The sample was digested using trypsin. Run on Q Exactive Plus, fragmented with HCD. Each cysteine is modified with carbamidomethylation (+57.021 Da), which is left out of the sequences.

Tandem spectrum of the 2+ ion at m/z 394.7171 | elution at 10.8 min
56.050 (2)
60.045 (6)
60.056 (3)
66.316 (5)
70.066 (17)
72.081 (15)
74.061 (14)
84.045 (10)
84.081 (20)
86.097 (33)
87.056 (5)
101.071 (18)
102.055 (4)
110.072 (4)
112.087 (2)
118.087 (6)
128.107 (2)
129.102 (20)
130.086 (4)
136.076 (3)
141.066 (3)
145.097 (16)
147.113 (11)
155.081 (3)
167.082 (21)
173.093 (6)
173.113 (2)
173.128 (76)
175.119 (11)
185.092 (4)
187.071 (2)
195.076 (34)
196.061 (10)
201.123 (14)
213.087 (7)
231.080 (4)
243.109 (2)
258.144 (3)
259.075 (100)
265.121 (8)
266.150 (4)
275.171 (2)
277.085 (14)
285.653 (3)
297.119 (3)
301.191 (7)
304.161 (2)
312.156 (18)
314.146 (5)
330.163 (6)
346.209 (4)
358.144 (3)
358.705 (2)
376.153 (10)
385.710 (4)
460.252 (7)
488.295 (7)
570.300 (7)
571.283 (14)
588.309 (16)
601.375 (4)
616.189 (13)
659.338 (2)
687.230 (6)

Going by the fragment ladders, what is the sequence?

The neutral mass is 787.420 Da for the 2+ precursor at m/z 394.7171.

y ladder, starting at 19.018 for water plus a proton, read from the C-terminus:
y1 147.113: +128.095 = K
y2 275.171: +128.058 = Q
y3 346.209: +71.038 = A
y4 460.252: +114.043 = N
y5 588.309: +128.057 = Q
MH+ minus the last y ion: 200.12 = tentatively L/I + S, or T + V, order unknown

Reading, N- to C-terminus: (200.12 Da)QNAQK (unresolved stretches are given as masses).

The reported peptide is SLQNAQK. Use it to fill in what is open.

200.12 Da is SL, whose residues add up to 200.116.
Its calculated mass is 787.419 Da, and the precursor gives 787.420.

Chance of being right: 0.99
Peaks accounted for:
60.045 a1
84.045 Q-NH3 immonium
84.081 K-NH3 immonium
86.097 L/I immonium
87.056 N immonium
101.071 Q immonium
129.102 y1-H2O
130.086 y1-NH3
147.113 y1
173.128 a2
201.123 b2
258.144 y2-NH3
275.171 y2
312.156 b3-NH3
314.146 internal QNA
346.209 y3
385.710 prec-H2O++
460.252 y4
571.283 y5-NH3
588.309 y5